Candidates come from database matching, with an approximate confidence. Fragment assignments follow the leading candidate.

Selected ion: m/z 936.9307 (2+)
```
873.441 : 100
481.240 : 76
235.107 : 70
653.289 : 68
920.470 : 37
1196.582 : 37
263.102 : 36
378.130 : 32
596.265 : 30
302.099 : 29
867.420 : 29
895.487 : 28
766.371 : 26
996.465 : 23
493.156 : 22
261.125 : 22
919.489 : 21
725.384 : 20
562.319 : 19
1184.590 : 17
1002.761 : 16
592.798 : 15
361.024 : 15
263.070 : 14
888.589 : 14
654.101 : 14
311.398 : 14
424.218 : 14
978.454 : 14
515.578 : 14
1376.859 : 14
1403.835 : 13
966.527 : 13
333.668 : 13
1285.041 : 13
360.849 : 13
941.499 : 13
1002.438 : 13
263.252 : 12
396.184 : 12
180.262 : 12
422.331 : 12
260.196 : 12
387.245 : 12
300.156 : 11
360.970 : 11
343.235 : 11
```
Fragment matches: 424.218: y4, 481.240: y5 +G, 596.265: y6 +N(deam), 653.289: y7 +G, 766.371: y8 +L, 867.420: y9 +T, 996.465: y10 +E, 1196.582: y12 +SI, 263.102: b2 +DF, 378.130: b3 +D, 493.156: b4 +D, 978.454: y10-H2O, 235.107: a2, 300.156: internal DAL, 302.099: internal DDA
Assignment: DFDDALSIETLGN(deam)GGGYK [99%]
Mods: deamidation on N13
Molecular formula: C81H121N19O32
Calculated mass: 1871.8425 Da
Precursor mass error: +2.3 ppm
Source protein: Ribonuclease R (rnr, Q8KF23)
Protein positions: 267-284
Precursor neutral mass: 1871.847 Da

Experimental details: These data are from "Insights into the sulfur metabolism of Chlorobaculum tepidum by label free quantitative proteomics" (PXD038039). Organism(s): Chlorobaculum tepidum TLS. Conditions of this sample: material: whole cell lysate; time: 20 hours post incubation. The protease here was trypsin. Which fragmentation method? HCD.